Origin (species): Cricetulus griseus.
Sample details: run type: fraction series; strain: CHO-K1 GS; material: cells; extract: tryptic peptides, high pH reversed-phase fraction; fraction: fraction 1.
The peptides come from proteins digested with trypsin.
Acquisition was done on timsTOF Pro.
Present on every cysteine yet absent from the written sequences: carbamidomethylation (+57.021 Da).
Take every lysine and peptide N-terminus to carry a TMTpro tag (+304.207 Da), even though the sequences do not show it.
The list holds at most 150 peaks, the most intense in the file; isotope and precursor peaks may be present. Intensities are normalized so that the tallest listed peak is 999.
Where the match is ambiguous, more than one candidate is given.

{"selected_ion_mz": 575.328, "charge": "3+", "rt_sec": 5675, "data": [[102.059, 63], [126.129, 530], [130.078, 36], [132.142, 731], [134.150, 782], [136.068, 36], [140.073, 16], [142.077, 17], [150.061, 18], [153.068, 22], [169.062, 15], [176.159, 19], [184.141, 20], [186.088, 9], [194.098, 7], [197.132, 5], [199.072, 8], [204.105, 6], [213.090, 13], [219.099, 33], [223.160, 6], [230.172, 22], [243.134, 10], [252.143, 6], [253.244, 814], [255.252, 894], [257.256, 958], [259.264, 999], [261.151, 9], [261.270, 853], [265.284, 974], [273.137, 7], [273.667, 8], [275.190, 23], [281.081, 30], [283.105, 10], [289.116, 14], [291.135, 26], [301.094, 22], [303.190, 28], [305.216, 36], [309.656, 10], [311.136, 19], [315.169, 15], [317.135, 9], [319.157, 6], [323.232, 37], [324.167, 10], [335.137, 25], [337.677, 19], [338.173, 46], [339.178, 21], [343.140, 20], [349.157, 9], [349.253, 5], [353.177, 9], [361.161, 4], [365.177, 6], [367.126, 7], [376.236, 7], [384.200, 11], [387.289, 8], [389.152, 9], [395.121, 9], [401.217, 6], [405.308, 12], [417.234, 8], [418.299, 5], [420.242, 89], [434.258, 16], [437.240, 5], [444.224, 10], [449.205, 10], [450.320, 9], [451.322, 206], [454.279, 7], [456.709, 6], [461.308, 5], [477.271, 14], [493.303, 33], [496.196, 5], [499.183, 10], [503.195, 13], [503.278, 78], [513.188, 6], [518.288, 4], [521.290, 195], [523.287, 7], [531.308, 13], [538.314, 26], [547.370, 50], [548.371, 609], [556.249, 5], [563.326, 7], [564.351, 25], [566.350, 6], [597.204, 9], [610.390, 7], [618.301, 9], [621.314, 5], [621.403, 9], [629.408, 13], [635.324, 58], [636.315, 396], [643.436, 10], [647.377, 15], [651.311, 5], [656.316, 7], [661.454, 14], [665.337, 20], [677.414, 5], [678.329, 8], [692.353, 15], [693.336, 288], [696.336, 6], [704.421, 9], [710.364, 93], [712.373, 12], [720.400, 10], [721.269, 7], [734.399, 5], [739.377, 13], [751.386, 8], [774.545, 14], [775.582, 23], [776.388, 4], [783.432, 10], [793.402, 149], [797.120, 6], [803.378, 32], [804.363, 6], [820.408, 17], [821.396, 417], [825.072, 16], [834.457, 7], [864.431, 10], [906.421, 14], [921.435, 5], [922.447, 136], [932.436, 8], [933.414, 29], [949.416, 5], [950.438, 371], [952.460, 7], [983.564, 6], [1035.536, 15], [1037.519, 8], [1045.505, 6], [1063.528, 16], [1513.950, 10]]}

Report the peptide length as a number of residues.
Number of residues: 10.

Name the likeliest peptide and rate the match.
1. DTDGQELLPK: 0.99

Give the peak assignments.
134.150 [reporter ion] | 132.142 [reporter ion] | 548.371 [y2] | 126.129 [reporter ion] | 821.396 [b5] | 636.315 [b3] | 950.438 [b6] | 693.336 [b4] | 451.322 [y1] | 521.290 [b2] | 793.402 [a5] | 922.447 [a6] | 420.242 [b1] | 503.278 [b2-H2O] | 305.216 [tag ion] | 803.378 [b5-H2O] | 933.414 [b6-NH3] | 1063.528 [b7] | 774.545 [y4] | 661.454 [y3] | 618.301 [b3-H2O] | 932.436 [b6-H2O] | 804.363 [b5-NH3] | 1045.505 [b7-H2O]

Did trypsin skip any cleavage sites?
No missed sites.

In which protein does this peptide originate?
6-phosphogluconate dehydrogenase, decarboxylating (Pgd, A0A8C2LHM0), residues 244 to 253; the same sequence is also encoded elsewhere (other genes: 1).

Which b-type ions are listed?
b1, b2, b3, b4, b5, b6 and b7.